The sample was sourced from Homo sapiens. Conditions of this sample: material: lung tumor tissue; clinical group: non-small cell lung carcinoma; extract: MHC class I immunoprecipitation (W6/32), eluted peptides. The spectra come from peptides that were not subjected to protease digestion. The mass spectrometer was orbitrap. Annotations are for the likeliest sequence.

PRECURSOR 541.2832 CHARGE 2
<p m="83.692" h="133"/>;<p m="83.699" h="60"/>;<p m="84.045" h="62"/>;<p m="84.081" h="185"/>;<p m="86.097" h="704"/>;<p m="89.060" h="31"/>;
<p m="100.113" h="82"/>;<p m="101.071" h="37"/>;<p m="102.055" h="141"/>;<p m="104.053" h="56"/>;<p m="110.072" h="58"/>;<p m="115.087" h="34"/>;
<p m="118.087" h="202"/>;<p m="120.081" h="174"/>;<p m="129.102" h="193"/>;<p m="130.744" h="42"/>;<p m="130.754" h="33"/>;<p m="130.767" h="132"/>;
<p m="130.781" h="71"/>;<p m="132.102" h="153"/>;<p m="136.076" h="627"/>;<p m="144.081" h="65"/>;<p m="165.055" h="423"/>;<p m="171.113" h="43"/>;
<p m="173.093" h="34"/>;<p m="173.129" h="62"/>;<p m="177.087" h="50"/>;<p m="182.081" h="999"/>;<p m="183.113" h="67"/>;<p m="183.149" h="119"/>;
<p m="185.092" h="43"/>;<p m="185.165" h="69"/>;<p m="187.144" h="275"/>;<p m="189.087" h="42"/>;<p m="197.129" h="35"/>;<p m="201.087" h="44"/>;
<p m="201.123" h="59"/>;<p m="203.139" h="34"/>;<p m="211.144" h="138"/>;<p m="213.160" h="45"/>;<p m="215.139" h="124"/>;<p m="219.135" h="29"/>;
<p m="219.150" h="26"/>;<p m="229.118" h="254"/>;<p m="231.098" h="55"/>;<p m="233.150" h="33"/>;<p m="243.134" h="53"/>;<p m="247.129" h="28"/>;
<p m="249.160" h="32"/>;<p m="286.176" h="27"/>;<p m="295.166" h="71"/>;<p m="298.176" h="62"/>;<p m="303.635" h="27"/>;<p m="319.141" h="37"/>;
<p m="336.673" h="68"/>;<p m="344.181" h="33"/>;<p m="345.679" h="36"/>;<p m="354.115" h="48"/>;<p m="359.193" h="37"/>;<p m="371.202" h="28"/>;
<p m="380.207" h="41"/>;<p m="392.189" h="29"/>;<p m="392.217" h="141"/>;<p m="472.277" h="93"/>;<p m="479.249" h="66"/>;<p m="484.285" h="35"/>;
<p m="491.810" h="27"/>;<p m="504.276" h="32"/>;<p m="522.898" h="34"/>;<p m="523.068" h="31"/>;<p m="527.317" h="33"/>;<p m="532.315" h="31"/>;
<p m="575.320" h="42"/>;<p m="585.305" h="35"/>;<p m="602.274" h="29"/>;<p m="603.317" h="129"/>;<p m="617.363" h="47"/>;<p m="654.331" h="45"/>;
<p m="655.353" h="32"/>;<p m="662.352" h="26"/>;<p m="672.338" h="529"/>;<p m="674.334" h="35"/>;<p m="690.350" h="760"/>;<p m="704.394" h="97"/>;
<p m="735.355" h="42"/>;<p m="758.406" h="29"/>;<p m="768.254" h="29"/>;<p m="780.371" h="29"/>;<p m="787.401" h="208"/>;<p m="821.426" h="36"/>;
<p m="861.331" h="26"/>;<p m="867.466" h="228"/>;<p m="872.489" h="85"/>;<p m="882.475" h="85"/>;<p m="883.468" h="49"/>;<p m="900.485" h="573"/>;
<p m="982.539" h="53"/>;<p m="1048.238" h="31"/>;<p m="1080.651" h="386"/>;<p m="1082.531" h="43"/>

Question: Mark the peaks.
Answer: y1 at 182.081; y2 at 295.166; y3 at 392.217; y4 at 479.249; b3 at 359.193; b4 at 472.277; b5 at 603.317; b6 at 690.350; b6 2+ at 345.679; b7 at 787.401; b8 at 900.485; b5-H2O at 585.305; b6-H2O at 672.338; b6-H2O 2+ at 336.673; b8-H2O at 882.475; b8-NH3 at 883.468; a5 at 575.320; a6 at 662.352; a8 at 872.489; int PL-CO at 183.149; int SP at 185.092; int PL at 211.144; int EI-CO at 215.139; int TE at 231.098; int EI at 243.134; int SPL at 298.176; int TEI at 344.181; E-H2O immonium at 84.045; K-NH3 immonium at 84.081; L/I immonium at 86.097; E immonium at 102.055; M immonium at 104.053; Y immonium at 136.076

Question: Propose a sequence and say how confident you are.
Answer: KTEIMSPLY (99%)

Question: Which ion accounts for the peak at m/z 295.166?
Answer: m/z 295.166 is identified as y2, representing the last 2 residues (LY), charge 1+.

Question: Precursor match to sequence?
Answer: A theoretical m/z of 541.2835 puts the error at -0.6 ppm.